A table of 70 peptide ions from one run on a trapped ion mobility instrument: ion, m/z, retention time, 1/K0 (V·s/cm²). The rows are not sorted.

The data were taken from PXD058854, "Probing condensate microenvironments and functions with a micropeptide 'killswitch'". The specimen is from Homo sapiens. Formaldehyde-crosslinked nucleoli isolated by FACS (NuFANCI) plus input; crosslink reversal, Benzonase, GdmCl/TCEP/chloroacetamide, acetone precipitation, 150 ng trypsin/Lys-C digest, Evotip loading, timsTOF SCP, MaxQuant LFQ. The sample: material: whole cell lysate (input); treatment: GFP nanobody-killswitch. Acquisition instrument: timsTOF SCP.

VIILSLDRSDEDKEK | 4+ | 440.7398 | 29.8 min | 0.748
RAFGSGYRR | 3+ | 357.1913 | 11.2 min | 0.713
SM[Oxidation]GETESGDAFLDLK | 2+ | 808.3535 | 36.2 min | 1.038
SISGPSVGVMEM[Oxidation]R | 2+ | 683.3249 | 34.3 min | 0.958
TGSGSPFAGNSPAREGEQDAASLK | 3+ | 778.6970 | 26.5 min | 0.936
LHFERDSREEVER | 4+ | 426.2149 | 14.4 min | 0.759
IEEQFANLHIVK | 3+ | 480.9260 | 34.5 min | 0.769
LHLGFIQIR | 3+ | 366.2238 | 43.1 min | 0.703
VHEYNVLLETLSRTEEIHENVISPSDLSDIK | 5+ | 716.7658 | 52.6 min | 0.965
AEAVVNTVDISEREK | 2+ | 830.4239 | 24.0 min | 1.106
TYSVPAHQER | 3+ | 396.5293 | 12.7 min | 0.773
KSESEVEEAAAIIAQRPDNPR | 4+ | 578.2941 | 34.2 min | 0.866
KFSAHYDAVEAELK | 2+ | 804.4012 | 26.2 min | 1.054
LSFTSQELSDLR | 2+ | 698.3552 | 41.0 min | 1.009
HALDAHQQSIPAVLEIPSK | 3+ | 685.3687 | 36.6 min | 0.934
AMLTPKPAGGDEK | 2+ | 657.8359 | 15.4 min | 0.961
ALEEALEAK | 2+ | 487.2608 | 22.5 min | 0.822
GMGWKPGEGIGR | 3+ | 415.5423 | 25.4 min | 0.778
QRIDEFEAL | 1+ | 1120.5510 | 35.5 min | 1.420
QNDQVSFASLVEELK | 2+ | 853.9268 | 54.4 min | 1.100
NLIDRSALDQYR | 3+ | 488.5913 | 29.3 min | 0.782
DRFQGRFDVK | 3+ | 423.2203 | 19.2 min | 0.739
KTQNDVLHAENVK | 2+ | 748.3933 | 14.2 min | 1.031
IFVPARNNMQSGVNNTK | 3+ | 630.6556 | 22.8 min | 0.849
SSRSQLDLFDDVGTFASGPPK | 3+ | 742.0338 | 46.5 min | 0.984
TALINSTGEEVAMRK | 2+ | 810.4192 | 25.5 min | 1.090
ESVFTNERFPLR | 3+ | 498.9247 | 35.1 min | 0.810
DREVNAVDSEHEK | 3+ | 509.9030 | 11.3 min | 0.807
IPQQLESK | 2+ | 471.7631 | 15.7 min | 0.799
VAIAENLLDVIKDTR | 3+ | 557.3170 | 51.9 min | 0.829
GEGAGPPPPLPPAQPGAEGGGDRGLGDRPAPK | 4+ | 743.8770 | 26.5 min | 0.967
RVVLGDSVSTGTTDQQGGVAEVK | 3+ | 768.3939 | 26.3 min | 0.925
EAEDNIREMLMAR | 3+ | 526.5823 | 36.8 min | 0.811
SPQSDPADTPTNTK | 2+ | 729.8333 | 11.9 min | 0.996
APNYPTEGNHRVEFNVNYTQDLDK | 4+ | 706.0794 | 32.9 min | 0.935
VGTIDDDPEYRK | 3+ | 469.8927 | 15.9 min | 0.734
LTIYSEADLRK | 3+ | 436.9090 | 27.1 min | 0.730
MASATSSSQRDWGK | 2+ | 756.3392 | 13.6 min | 1.037
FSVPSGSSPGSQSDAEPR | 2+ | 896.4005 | 23.3 min | 1.068
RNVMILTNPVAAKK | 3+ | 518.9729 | 26.5 min | 0.832
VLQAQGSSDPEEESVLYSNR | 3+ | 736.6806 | 29.3 min | 0.978
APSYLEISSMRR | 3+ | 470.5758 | 29.5 min | 0.782
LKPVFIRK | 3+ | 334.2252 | 18.2 min | 0.670
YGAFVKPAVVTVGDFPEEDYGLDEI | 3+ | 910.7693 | 55.6 min | 0.989
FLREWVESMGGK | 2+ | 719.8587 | 37.7 min | 1.023
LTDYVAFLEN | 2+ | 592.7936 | 48.7 min | 0.889
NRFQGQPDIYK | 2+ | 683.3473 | 19.0 min | 0.956
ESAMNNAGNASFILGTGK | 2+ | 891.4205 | 35.9 min | 1.104
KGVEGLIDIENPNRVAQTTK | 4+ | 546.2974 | 33.4 min | 0.867
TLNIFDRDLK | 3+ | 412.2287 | 35.1 min | 0.730
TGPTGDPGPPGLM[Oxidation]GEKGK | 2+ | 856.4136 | 21.8 min | 1.069
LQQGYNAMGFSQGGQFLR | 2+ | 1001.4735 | 40.8 min | 1.163
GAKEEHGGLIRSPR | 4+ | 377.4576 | 12.2 min | 0.738
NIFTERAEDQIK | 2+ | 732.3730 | 27.4 min | 1.050
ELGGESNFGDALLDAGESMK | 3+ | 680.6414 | 47.5 min | 0.944
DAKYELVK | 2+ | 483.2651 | 18.2 min | 0.891
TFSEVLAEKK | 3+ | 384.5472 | 21.9 min | 0.702
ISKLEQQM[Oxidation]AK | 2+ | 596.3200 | 14.8 min | 0.925
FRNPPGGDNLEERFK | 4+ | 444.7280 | 24.1 min | 0.789
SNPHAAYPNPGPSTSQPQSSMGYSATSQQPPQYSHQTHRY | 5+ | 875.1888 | 23.5 min | 1.035
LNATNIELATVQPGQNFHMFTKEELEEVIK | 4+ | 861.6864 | 51.9 min | 1.060
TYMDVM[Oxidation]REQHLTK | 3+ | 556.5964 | 27.1 min | 0.811
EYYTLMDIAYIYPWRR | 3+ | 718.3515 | 58.3 min | 0.956
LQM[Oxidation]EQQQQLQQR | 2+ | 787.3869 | 18.6 min | 1.027
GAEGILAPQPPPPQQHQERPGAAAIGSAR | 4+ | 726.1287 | 27.4 min | 0.898
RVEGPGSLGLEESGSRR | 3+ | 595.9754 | 19.9 min | 0.900
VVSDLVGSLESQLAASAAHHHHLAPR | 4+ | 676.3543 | 43.0 min | 0.961
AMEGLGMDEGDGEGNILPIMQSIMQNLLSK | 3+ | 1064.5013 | 64.6 min | 1.074
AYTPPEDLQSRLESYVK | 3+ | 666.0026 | 40.6 min | 0.871
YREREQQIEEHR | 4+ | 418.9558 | 11.0 min | 0.712